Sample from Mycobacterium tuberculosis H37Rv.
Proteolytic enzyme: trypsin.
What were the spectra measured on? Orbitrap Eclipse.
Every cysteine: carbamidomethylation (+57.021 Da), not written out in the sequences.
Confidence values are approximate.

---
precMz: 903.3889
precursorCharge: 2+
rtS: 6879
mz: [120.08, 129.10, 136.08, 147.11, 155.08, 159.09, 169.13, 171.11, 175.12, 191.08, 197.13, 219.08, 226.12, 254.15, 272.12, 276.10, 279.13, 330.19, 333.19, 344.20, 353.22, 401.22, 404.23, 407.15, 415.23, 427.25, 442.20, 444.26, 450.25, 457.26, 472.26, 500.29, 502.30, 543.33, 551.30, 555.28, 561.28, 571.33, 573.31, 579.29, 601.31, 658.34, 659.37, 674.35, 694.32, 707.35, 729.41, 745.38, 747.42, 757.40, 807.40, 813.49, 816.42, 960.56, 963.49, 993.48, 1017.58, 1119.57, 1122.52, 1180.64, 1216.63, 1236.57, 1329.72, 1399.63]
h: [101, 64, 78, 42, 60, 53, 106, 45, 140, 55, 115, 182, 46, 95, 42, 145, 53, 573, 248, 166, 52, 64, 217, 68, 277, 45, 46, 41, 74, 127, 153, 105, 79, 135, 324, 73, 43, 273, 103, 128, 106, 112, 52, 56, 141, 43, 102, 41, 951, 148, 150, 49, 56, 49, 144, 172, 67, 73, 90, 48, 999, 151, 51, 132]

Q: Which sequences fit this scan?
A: M(ox)AGMYNEWLDEGFAR - secure, 99%

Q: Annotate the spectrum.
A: y1+ +R = 175.12; y4+ +GFA = 450.25; y5+ +E = 579.29; y6+ +D = 694.32; y7+ +L = 807.40; y8+ +W = 993.48; y9+ +E = 1122.52; y10+ +N = 1236.57; y11+ +Y = 1399.63; b2+ +M(ox)A = 219.08; b3+ +G = 276.10; y5-H2O+ = 561.28; b2-CH4SO+ = 155.08; a2+ = 191.08; Imm-F = 120.08; Imm-Y = 136.08; Imm-W = 159.09

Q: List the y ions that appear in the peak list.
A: y1, y4, y5, y6, y7, y8, y9, y10 and y11.

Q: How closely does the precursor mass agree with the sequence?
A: The m/z calculates to 903.3847, so the error is +4.6 ppm.

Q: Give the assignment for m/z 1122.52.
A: The ion observed at m/z 1122.52 is y9+. It represents the last 9 residues (EWLDEGFAR), charge 1+.